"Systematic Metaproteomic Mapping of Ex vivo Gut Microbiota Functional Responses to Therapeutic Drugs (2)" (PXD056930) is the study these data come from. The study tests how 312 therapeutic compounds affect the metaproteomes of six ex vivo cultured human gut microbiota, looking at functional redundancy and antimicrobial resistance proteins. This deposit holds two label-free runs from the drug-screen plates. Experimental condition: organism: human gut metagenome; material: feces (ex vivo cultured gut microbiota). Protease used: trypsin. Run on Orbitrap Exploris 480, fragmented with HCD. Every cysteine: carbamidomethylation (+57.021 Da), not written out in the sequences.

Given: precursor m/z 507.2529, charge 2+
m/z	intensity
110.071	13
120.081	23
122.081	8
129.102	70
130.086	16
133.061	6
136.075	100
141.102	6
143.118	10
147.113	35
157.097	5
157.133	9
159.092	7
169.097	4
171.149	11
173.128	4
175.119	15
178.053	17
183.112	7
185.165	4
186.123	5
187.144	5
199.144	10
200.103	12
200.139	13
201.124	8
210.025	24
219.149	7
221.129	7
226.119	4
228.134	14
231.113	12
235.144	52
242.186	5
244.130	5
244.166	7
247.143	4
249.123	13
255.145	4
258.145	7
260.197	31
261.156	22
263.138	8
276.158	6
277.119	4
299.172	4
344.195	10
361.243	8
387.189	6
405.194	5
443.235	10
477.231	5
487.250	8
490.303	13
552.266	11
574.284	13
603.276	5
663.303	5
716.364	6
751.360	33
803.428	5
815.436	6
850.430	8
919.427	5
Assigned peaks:
136.075  Imm-Y
129.102  y1-H2O
235.144  a2
147.113  y1
751.360  y6
120.081  Imm-F
130.086  y1-NH3
552.266  y4
263.138  b2
850.430  y7
258.145  y2-H2O
276.158  y2
387.189  y3-H2O
405.194  y3
663.303  y5-NH3
299.172  int VAQ
Hits:
1) YVAQFEEK, 99%
PTMs: none
Theoretical neutral mass: 1012.4866 Da
Precursor error: +4.6 ppm
Intensity explained: 47%
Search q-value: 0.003
Observed mass: 1012.491 Da
Order taken from the database: A3-Q4